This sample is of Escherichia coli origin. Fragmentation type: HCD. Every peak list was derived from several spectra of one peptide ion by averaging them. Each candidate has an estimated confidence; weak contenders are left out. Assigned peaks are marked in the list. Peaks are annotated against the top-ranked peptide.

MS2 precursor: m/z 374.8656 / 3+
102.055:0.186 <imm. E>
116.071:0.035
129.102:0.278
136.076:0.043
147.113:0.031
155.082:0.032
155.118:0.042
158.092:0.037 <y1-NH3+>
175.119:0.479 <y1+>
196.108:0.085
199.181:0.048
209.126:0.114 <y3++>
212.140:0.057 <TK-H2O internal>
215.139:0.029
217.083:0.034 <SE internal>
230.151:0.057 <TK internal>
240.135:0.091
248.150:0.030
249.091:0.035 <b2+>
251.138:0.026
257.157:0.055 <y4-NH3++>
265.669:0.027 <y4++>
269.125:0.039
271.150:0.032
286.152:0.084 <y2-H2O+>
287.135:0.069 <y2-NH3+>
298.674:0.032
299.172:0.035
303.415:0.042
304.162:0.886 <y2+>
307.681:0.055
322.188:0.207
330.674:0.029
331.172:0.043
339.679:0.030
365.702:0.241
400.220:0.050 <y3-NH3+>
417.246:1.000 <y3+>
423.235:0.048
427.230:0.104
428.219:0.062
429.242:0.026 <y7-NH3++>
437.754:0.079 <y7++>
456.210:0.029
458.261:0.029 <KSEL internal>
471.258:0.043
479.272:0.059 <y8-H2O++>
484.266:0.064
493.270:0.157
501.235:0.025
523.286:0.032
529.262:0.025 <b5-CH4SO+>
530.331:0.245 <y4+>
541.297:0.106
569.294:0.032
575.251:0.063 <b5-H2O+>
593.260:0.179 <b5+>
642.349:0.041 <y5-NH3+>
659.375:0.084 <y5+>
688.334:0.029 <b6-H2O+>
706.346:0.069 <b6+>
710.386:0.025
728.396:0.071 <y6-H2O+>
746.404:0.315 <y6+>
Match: M(+15.99)TKSELIER (99%)
Molecular formula: C46H83N13O17S | Explained intensity: 66% | Bonds covered: 7 of 8 | Organism: Escherichia coli | Order not fixed by the main ion series: M1-T2